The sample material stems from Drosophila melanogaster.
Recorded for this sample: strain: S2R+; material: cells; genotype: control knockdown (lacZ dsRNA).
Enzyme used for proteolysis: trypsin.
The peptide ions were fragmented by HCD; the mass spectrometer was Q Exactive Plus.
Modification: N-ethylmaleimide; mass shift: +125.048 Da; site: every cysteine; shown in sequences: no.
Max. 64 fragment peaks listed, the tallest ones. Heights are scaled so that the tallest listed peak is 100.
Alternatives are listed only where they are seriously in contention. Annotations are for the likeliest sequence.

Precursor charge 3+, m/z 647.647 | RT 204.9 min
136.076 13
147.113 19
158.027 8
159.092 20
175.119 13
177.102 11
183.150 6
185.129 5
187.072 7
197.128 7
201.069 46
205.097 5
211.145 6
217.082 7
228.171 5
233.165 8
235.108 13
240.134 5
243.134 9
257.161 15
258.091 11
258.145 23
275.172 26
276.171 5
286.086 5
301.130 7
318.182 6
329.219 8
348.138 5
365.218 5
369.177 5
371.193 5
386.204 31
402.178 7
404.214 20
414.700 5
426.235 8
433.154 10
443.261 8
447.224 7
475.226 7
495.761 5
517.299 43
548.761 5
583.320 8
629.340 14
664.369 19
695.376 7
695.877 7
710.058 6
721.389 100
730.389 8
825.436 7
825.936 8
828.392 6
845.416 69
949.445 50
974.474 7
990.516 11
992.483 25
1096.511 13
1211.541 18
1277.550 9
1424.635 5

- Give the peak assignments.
  - y1 +K, 147.113
- y2 +Q, 275.172
- y3 +E, 404.214
- y4 +L, 517.299
- y5 +F, 664.369
- y6 +G, 721.389
- y7 +C, 949.445
- y7++, 475.226
- y8 +F, 1096.511
- y8++, 548.761
- y9 +D, 1211.541
- b2 +KV, 228.171
- b3 +T, 329.219
- b4 +N, 443.261
- b5 +W, 629.340
- b6 +T, 730.389
- b7 +D, 845.416
- b8 +F, 992.483
- b11 +CGF, 1424.635
- y2-H2O, 257.161
- y2-NH3, 258.145
- y3-H2O, 386.204
- b2-NH3, 211.145
- b4-NH3, 426.235
- b7-NH3, 828.392
- b7-NH3++, 414.700
- b8-H2O, 974.474
- internal-GF-CO, 177.102
- internal-GF, 205.097
- internal-TD, 217.082
- internal-LE, 243.134
- internal-CG-CO, 258.091
- internal-CG, 286.086
- internal-NW, 301.130
- internal-GFL, 318.182
- internal-LEQ, 371.193
- internal-TNW, 402.178
- internal-FCG, 433.154
- internal-GFLE, 447.224
- imm. W, 159.092

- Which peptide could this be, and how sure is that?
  {"KVTNWTDFCGFLEQK": "99%"}

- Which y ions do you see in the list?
  y1, y2, y3, y4, y5, y6, y7, y8 and y9.

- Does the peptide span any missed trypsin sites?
  1; cleavage was missed after K1.